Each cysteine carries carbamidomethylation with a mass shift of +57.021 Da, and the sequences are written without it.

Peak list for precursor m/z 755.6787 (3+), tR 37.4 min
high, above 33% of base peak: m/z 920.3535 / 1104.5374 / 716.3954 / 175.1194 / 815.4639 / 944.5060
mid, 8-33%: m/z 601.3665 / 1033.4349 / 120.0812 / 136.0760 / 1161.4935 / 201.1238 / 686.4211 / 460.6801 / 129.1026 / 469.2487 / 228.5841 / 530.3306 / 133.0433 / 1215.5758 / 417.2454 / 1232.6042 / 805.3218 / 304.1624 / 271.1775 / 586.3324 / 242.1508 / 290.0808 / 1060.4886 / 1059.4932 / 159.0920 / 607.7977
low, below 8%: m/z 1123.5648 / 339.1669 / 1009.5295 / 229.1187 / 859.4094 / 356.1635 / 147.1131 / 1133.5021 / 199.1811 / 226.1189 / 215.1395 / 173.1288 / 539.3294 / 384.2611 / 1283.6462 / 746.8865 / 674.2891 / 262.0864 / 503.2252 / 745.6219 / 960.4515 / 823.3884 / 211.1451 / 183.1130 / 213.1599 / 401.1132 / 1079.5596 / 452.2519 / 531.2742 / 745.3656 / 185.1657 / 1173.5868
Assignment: SNDRNSMDIQCEVDALLER (very high)
Mods: only the fixed ones
Formula: C89H149N29O36S2
Calculated mass: 2264.0161 Da
Error: -0.8 ppm
Matched intensity: 66%
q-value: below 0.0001
Source protein: Kinesin-like protein KIF23 (KIF23, Q02241)
Order taken from the database: S1-S6
Peaks accounted for:
mz,ion
133.0433,imm. C(cam)
175.1194,y1
201.1238,int DI-CO
229.1187,int DI
242.1508,int IQ
262.0864,int CE-CO
290.0808,int CE
304.1624,y2
417.2454,y3
460.6801,b8^2
530.3306,y4
601.3665,y5
607.7977,y10-H2O^2
674.2891,b6
716.3954,y6
805.3218,b7
815.4639,y7
920.3535,b8
944.5060,y8
1033.4349,b9
1104.5374,y9
1133.5021,a10
1161.4935,b10
1215.5758,y10-NH3
1232.6042,y10

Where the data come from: The origin of the sample is Homo sapiens. Sample conditions: material: stress granule immunoprecipitate; genotype: FUS wild type; treatment: anti-GFP pull-down (GFP-G3BP1); stress: sodium arsenite 0.5 mM. Digestion: trypsin. Spectra were acquired by HCD fragmentation; the instrument was Orbitrap Exploris 480.